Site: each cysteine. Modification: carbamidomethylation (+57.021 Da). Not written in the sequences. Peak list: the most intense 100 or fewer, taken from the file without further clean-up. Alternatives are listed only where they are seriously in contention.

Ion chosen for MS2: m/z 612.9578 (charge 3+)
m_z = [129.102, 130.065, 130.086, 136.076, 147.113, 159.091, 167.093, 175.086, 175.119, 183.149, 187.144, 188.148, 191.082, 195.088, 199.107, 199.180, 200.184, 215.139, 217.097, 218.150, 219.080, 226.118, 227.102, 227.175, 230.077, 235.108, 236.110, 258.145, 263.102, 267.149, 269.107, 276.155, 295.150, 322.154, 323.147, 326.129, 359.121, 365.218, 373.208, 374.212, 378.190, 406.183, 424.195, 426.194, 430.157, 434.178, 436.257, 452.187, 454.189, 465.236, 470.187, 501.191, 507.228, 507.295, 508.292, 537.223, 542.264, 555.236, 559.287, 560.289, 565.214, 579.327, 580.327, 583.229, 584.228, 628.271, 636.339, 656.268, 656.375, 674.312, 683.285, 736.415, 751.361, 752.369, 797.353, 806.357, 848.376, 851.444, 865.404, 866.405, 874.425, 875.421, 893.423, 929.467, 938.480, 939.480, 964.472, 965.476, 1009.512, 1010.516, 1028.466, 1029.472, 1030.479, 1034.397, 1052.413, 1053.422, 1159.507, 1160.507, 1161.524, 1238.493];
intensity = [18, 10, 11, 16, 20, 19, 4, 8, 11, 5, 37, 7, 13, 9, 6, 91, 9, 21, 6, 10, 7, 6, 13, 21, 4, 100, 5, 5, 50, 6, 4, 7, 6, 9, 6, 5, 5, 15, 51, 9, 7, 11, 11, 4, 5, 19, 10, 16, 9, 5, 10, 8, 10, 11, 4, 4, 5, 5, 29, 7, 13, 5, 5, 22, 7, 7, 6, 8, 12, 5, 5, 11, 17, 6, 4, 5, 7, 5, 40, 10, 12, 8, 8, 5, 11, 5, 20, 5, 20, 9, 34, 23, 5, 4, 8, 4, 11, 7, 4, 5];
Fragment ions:
  147.11 y1
  276.16 y2
  373.21 y3
  559.29 y4
  674.31 y5
  1028.47 y8
  1159.51 y9
  227.18 b2
  129.10 y1-18
  130.09 y1-17
  258.15 y2-18
  542.26 y4-17
  199.18 a2
  323.15 int(GAGH)
  326.13 int(GHM)
  470.19 int(PQED)
  656.27 int(PQEDW)
  159.09 W immonium
  200.18 a2 iso1
  374.21 y3 iso1
  560.29 y4 iso1
  1029.47 y8 iso1
  1030.48 y8 iso2
  1160.51 y9 iso1
Putative peptide: LIEGAGHMPQEDWPEK
Confidence in the match: near certain, 99%
Elemental formula: C81H121N21O26S
Calculated mass: 1835.8512 Da
Precursor mass error: +0.2 ppm
Matched intensity: 33%
Bond coverage: 8 of 15
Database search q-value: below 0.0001
Residues whose order the peaks leave open: E3-H7, P9-E11

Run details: The origin of the sample is Glycine max. The sample was digested using trypsin. Instrument: Q Exactive HF.